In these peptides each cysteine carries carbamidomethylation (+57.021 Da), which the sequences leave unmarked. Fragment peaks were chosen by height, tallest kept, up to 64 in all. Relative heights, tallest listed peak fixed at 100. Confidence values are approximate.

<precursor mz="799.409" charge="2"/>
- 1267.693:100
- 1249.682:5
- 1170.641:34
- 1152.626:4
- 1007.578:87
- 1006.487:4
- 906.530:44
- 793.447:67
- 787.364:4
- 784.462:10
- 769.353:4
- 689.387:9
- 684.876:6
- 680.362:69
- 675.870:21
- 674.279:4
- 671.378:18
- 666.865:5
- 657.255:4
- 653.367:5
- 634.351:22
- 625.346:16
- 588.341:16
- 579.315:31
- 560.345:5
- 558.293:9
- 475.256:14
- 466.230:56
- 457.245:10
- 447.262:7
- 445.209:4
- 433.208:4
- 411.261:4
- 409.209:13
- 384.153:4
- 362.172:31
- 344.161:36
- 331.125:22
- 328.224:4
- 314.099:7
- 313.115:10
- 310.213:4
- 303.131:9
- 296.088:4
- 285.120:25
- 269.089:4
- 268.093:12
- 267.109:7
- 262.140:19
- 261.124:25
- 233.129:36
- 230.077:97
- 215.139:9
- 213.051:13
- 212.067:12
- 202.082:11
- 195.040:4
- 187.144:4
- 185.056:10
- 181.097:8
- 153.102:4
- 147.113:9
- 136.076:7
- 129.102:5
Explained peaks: 129.102 [y1-H2O]; 136.076 [imm. Y]; 147.113 [y1]; 187.144 [internal-TI-CO]; 202.082 [a2]; 212.067 [b2-H2O]; 213.051 [b2-NH3]; 215.139 [internal-TI]; 230.077 [b2]; 233.129 [internal-PY-CO]; 261.124 [internal-PY]; 262.140 [y2]; 303.131 [a3]; 310.213 [internal-TII-H2O]; 313.115 [b3-H2O]; 314.099 [b3-NH3]; 328.224 [internal-TII]; 331.125 [b3]; 344.161 [internal-TPY-H2O]; 362.172 [internal-TPY]; 409.209 [y3]; 433.208 [internal-IGFD]; 466.230 [y4]; 475.256 [internal-PYTI]; 579.315 [y5]; 588.341 [internal-PYTII]; 625.346 [y11-H2O 2+]; 634.351 [y11 2+]; 674.279 [b6-H2O]; 675.870 [y12-H2O 2+]; 680.362 [y6]; 684.876 [y12 2+]; 689.387 [internal-PYTIIT]; 787.364 [b7-H2O]; 793.447 [y7]; 906.530 [y8]; 1007.578 [y9]; 1152.626 [y10-H2O]; 1170.641 [y10]; 1249.682 [y11-H2O]; 1267.693 [y11]
Rank 1: DNTPYTIITIGFDK [50%]; or DNTPYTIITLGFDK [50%]

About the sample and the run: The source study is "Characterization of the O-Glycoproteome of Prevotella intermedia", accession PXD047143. Sample species: Prevotella intermedia ATCC 25611 = DSM 20706. Sample details: strain: ATCC 25611. The proteins were cleaved with trypsin. Measurements were performed with Orbitrap Fusion Lumos as the instrument.